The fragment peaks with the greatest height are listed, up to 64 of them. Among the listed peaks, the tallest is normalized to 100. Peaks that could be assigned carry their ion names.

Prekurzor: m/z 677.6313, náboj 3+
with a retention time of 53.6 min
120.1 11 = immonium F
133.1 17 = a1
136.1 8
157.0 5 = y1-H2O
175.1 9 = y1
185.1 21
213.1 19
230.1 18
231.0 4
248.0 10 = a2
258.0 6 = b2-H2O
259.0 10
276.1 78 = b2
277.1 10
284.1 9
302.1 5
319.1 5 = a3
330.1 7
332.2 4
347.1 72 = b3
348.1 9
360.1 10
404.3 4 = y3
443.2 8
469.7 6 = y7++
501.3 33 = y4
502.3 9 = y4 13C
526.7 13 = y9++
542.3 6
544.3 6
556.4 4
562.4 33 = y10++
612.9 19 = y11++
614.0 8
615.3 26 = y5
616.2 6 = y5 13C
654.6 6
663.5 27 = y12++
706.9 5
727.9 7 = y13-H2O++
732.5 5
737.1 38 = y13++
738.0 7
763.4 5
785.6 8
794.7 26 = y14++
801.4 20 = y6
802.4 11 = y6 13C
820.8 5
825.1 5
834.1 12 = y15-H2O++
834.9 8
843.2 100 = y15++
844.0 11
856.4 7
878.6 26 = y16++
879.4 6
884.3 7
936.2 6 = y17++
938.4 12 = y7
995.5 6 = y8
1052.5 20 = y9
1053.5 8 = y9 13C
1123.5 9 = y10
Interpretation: C[Carbamidomethyl]DAPDFTTAGGHWNPTQR, confident
Theoretical neutral mass: 2029.8701 Da
Mass error: +1.0 ppm
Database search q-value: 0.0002
Neutral mass: 2029.872 Da
Order not fixed by the main ion series: T16-Q17

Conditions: The study's record names Rhizobium sp. Leaf68 and Sphingomonas sp. Leaf257. The proteins were cleaved with trypsin. The spectra come from Orbitrap Fusion, and fragmentation was by HCD. Fragment masses are of low resolution, good to about 0.5 m/z.